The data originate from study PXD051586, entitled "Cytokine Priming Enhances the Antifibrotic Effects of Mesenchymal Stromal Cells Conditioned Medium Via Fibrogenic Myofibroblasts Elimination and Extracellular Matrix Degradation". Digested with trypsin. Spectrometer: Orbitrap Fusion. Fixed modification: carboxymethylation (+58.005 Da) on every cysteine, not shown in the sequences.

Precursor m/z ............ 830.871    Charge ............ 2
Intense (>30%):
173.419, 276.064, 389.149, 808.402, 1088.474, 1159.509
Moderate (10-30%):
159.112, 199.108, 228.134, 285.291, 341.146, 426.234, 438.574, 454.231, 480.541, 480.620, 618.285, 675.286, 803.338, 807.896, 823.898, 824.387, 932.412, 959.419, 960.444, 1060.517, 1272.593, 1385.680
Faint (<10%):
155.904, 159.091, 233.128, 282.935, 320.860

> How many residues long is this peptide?
Length: 13 residues.

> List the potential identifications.
CNLLAEK[Formyl]QYGFCK (90%)

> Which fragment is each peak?
y5 675.286; y6 803.338; y7 959.419; y8 1088.474; y9 1159.509; y10 1272.593; y11 1385.680; b2 276.064; b3 389.149; int NL 228.134

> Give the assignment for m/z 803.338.
m/z 803.338, ion y6, the last 6 residues (QYGFCK), charge 1+.

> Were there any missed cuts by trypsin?
None.

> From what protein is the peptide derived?
Alpha-2-HS-glycoprotein (AHSG, P02765), residues 219 to 231; it is shared, with other genes numbering 1.

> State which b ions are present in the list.
b2 and b3.